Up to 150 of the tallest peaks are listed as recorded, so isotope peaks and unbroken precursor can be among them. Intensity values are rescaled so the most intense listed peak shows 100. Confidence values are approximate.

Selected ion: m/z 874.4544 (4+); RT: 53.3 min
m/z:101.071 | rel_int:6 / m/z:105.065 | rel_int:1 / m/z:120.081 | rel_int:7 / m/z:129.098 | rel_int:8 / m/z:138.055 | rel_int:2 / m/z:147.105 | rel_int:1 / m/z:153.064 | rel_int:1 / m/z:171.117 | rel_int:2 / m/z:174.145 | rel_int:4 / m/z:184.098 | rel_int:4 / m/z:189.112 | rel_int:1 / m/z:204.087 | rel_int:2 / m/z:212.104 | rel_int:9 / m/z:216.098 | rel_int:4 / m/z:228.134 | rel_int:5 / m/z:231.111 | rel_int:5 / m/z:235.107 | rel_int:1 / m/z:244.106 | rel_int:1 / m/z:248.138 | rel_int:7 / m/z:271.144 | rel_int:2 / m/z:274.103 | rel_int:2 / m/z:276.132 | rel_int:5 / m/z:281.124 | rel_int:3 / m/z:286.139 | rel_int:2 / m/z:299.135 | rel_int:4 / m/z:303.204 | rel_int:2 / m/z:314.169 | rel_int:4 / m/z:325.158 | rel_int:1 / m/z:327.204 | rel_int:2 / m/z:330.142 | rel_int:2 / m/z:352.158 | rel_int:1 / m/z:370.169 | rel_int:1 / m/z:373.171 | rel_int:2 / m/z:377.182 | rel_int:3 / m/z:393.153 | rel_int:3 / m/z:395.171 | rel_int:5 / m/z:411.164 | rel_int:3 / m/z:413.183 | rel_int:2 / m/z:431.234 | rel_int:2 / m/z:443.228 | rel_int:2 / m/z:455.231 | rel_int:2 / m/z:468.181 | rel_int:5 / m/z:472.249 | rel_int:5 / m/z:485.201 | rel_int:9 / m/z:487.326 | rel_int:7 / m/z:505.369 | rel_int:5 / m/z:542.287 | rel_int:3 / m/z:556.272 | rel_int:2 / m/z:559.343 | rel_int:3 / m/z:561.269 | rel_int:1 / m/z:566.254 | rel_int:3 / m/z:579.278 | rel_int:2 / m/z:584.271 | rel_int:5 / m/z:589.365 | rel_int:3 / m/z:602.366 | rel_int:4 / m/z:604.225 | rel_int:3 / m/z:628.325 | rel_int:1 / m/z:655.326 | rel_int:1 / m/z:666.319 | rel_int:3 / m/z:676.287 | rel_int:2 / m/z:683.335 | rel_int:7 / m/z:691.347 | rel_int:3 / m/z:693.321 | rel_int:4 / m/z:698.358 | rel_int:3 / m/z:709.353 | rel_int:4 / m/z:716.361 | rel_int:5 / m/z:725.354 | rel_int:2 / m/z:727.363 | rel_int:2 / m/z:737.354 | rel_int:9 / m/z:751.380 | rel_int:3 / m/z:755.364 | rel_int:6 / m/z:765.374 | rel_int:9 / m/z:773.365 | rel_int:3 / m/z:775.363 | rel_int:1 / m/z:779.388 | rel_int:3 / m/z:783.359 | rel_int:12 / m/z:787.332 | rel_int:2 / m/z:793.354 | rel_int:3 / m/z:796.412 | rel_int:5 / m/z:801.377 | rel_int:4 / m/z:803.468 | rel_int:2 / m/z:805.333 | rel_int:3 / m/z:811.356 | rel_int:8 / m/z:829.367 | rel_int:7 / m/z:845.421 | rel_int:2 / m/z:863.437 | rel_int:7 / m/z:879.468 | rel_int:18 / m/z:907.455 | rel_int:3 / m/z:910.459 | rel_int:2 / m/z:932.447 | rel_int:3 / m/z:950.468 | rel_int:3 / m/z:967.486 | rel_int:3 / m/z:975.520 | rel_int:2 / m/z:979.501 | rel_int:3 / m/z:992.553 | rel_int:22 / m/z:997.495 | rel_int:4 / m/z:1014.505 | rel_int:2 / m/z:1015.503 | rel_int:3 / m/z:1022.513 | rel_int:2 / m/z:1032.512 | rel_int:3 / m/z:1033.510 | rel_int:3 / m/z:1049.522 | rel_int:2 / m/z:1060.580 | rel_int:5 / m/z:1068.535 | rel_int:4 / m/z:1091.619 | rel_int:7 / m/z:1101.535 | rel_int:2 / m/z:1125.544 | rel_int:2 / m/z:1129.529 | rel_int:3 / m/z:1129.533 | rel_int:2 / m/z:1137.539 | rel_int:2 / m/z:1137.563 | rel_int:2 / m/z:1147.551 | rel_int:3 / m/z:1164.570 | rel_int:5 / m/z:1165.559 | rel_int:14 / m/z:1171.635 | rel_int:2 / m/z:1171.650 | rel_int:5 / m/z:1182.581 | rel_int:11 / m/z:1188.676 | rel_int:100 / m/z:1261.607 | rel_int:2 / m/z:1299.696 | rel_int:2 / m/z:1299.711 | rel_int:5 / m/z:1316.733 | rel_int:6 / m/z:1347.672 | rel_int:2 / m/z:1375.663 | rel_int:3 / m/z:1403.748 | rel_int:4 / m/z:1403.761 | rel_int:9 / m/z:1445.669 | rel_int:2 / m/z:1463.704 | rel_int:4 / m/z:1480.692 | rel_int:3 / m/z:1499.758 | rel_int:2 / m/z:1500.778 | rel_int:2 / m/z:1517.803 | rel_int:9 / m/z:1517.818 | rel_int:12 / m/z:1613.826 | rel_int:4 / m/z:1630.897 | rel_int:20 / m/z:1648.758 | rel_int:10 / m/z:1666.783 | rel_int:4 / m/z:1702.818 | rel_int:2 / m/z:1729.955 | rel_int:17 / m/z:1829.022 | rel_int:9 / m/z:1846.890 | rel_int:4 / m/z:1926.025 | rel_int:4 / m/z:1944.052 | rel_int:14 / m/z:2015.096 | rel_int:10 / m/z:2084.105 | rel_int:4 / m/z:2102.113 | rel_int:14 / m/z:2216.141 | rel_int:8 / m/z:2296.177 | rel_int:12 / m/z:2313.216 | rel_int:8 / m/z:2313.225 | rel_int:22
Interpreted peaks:
602.366	y5
879.468	y7
992.553	y8
1091.619	y9
1188.676	y10
1316.733	y11
1403.761	y12
1517.803	y13
1630.897	y14
1729.955	y15
1829.022	y16
1944.052	y17
2015.096	y18
2102.113	y19
2216.141	y20
2313.216	y21
276.132	b2
377.182	b3
967.486	b8
1068.535	b9
1182.581	b10
1480.692	b13
1666.783	b15
431.234	y7-H2O^2
975.520	y8-NH3
1171.650	y10-NH3
1299.711	y11-NH3
1926.025	y17-H2O
2084.105	y19-H2O
2296.177	y21-NH3
472.249	b4-H2O
716.361	b6-NH3
863.437	b7-NH3
950.468	b8-NH3
1164.570	b10-H2O
1165.559	b10-NH3
1261.607	b11-H2O
1375.663	b12-H2O
1648.758	b15-H2O
1846.890	b17-H2O
101.071	a1
248.138	a2
212.104	int(NP)
216.098	int(TN)
228.134	int(LN)
235.107	int(FS)
274.103	int(SAD)
281.124	int(PNS-H2O)
286.139	int(ADV)
299.135	int(PNS)
314.169	int(DVV)
327.204	int(VLN)
330.142	int(NSQ)
370.169	int(PNSA)
373.171	int(SADV)
485.201	int(PNSAD)
120.081	imm F
Assignment: QFTLKDFSTNPNSADVVLNSQPVLNYDALRK (confidence 99%)
Modifications: none
Molecular formula: C155H244N42O50
Monoisotopic mass: 3493.7841 Da
Backbone bonds with an ion: 20 of 30
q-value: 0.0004
Neutral mass: 3493.788 Da
Order not shown by the fragments: Q1-F2, L4-S8, N25-Y26, D27-K31

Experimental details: The protein sample was treated with trypsin for digestion.